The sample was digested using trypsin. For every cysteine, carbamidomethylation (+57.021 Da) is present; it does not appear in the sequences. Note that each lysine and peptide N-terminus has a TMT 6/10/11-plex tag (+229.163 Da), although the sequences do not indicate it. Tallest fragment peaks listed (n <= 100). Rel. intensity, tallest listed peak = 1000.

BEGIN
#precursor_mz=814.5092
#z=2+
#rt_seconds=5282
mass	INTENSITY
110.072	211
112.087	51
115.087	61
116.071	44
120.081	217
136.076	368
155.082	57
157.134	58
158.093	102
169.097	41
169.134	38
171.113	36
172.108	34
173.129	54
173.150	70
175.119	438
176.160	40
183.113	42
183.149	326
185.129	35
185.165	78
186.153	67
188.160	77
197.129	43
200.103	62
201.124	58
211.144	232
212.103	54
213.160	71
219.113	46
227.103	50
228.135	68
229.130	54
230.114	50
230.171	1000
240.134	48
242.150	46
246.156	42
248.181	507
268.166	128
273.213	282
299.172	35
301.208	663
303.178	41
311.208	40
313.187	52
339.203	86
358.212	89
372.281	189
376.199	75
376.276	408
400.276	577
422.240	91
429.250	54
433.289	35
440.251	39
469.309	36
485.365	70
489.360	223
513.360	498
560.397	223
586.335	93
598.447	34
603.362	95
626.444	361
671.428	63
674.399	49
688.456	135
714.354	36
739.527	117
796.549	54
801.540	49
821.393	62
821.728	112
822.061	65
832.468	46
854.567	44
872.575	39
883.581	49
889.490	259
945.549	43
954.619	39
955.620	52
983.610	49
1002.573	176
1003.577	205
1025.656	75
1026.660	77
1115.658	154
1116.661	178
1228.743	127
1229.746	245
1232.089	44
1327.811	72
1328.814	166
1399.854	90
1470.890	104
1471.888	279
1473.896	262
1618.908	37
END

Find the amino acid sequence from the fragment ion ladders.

The precursor has m/z 814.5092 and charge 2+, which gives a neutral mass of 1627.004 Da.

From a start of water plus a proton (19.018), the y ions read from the C-terminal end:
y1 175.119: +156.101 = R
y2 246.156: +71.037 = A
y? 603.362: +357.206 = a gap (residues unknown)
y? 674.399: +71.037 = A
y? 832.468: +158.069 = maybe A + S, or G + T; order not shown
y? 889.490: +57.022 = G
y? 1002.573: +113.083 = L/I
y? 1115.658: +113.085 = L/I
y? 1228.743: +113.085 = L/I
y? 1327.811: +99.068 = V
The whole peptide (MH+) lies 300.20 above the last y ion, matching A with the terminal +229.16

Beginning at a proton (1.007), read the b ions from the N-terminus:
b1 301.208: +300.201 = A with the terminal +229.16
b2 400.276: +99.068 = V
b3 513.360: +113.084 = L/I
b4 626.444: +113.084 = L/I
b5 739.527: +113.083 = L/I
b6 796.549: +57.022 = G
b7 883.581: +87.032 = S
b8 954.619: +71.038 = A
b9 1025.656: +71.037 = A

From these steps alone: AVLLLGSAA{357.206}AR. I and L are not distinguished.

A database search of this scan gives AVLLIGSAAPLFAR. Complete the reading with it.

Gap 357.206 -> PLF (357.205)
The peptide's calculated mass is 1627.002 Da.

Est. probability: 99%
Peak assignments: 112.087 imm. R-NH3 | 120.081 imm. F | 158.093 y1-NH3 | 175.119 y1 | 212.103 int. SAA-H2O | 229.130 y2-NH3 | 230.114 int. SAA | 230.171 tag ion | 240.134 int. AAP | 246.156 y2 | 273.213 a1 | 301.208 b1 | 358.212 int. PLF | 372.281 a2 | 376.199 y3-NH3 | 400.276 b2 | 429.250 int. APLF | 485.365 a3 | 513.360 b3 | 586.335 y5-NH3 | 598.447 a4 | 603.362 y5 | 626.444 b4 | 674.399 y6 | 739.527 b5 | 796.549 b6 | 832.468 y8 | 883.581 b7 | 889.490 y9 | 954.619 b8 | 1002.573 y10 | 1003.577 y10 M+1 | 1025.656 b9 | 1026.660 b9 M+1 | 1115.658 y11 | 1116.661 y11 M+1 | 1228.743 y12 | 1327.811 y13